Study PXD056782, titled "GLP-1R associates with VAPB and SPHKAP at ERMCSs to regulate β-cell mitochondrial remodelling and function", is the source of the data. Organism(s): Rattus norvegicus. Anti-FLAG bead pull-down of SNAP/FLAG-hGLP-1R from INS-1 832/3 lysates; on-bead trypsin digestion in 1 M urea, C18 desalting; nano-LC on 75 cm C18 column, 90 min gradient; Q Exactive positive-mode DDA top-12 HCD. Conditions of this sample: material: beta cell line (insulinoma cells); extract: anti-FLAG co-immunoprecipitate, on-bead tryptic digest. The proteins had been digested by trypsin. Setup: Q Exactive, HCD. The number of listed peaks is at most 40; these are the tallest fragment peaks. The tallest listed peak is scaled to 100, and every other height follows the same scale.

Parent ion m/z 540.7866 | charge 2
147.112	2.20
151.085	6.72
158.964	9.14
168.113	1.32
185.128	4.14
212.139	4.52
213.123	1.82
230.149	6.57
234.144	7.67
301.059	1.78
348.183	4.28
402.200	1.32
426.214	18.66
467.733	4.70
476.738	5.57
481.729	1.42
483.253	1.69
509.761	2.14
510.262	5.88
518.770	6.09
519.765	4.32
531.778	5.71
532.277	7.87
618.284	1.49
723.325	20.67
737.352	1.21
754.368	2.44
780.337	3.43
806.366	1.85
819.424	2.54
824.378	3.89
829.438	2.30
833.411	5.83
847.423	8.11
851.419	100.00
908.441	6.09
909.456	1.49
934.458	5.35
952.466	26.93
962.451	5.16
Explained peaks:
ion	m/z
y7	851.419
y8	952.466
y7++	426.214
b7	847.423
precursor-NH3++	532.277
y2	234.144
b2	230.149
y7-H2O	833.411
precursor-H2O++	531.778
y8++	476.738
b8	934.458
b8++	467.733
b2-H2O	212.139
y6	754.368
y1	147.112
b2-NH3	213.123
internal-PQQLE[+21.9819]	618.284
Potential peptides:
- KTPQQLESK with a sodium ion in place of a proton (+21.982 Da) (unlocalised) - 0.90